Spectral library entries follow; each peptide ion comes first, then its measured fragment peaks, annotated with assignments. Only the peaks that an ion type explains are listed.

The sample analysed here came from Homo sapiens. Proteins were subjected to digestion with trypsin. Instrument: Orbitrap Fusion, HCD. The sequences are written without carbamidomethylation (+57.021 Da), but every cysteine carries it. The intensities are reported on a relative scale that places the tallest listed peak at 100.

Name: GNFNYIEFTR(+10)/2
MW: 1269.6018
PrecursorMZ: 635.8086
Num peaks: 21
120.0808 50 immonium F
136.0754 13 immonium Y
155.0448 11 b2-NH3
172.0717 24 b2
185.1270 16 y1
262.1187 19 int. NF
278.1157 6 int. NY
286.1742 14 y2
302.1135 10 b3-NH3
319.1382 8 b3
416.1564 13 b4-NH3
433.2406 31 y3
544.2760 11 y4-H2O
562.2865 88 y4
596.2469 7 b5
675.3704 100 y5
838.4341 93 y6
935.4487 16 y7-NH3
952.4768 80 y7
1082.5140 7 y8-NH3
1099.5469 28 y8
Estimated confidence: 0.99

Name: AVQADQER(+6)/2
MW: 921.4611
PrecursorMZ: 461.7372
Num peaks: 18
143.1179 76 a2
171.1132 19 b2
181.1390 18 y1
244.0930 4 int. DQ
268.6245 7 y4-NH3^2
299.1715 5 b3
310.1813 12 y2
315.1298 5 int. QAD
367.6798 49 y6-H2O^2
420.2308 4 y3-H2O
421.2123 10 y3-NH3
438.2404 46 y3
536.2438 6 y4-NH3
553.2672 31 y4
624.3056 87 y5
734.3512 20 y6-H2O
735.3380 42 y6-NH3
752.3625 100 y6
Estimated confidence: 0.99

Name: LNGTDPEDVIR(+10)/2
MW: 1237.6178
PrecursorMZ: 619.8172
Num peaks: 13
172.0708 4 int. NG
185.1261 6 y1
211.1063 7 b2-NH3
228.1339 13 b2
285.1540 5 b3
369.7034 4 y6^2
397.2779 7 y3
512.3091 5 y4
738.4014 100 y6
853.4225 17 y7
954.4784 5 y8
1011.4995 31 y9
1125.5402 7 y10
Estimated confidence: 0.99

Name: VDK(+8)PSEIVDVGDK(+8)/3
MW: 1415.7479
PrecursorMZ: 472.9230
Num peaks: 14
137.1159 54 y1-H2O
155.1262 22 y1
187.1074 20 a2
314.1338 22 int. PSE
327.1758 71 y3
426.2448 94 y4
427.2220 18 int. PSEI
541.2722 100 y5
640.3431 69 y6
664.3400 52 b6
753.4144 19 y7
777.4224 32 b7
969.4938 18 y9
1066.5513 41 y10
Estimated confidence: 0.99

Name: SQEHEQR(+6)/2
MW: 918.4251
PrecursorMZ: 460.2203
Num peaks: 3
309.1994 50 y2
575.2986 100 y4
704.3389 80 y5
Estimated confidence: 0.98